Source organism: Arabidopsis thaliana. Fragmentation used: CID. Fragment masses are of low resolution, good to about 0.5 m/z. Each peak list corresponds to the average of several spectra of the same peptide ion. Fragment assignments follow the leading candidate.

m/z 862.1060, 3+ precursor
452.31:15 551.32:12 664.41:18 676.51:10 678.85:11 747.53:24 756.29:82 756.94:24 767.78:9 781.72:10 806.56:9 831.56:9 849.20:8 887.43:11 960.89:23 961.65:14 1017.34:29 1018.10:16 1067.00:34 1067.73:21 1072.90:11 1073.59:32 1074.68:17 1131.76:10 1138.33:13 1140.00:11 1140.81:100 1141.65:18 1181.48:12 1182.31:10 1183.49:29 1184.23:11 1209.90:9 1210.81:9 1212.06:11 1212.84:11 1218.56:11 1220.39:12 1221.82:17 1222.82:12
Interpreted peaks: y8²⁺ 676.51, y9²⁺ +C(cam) 756.29, y11²⁺ +FD 887.43, y12²⁺ +F 960.89, y13²⁺ +L 1017.34, y13³⁺ 678.85, y14²⁺ +V 1067.00, b1 +(itraq8)-F 452.31, b2 +V 551.32, b3 +L 664.41, b6 +FFD 1073.59, b6 13C 1074.68
Match: (itraq8)-FVLFFDC(cam)PEEEMEK(itraq8)R
ID confidence: 0.90
Modified residues: an iTRAQ 8-plex tag on the N-terminus, carbamidomethylation on C7 and an iTRAQ 8-plex tag on K14
Chemical formula: C103[13C]14H178N26[15N]2O33S2
Theoretical neutral mass: 2583.2963 Da
Intensity explained: 39%
Cleavages seen: 6 of 14
Source protein: UMP-CMP kinase 3 (UMK3, O04905)
Order not fixed by the main ion series: F5-D6, P8-R15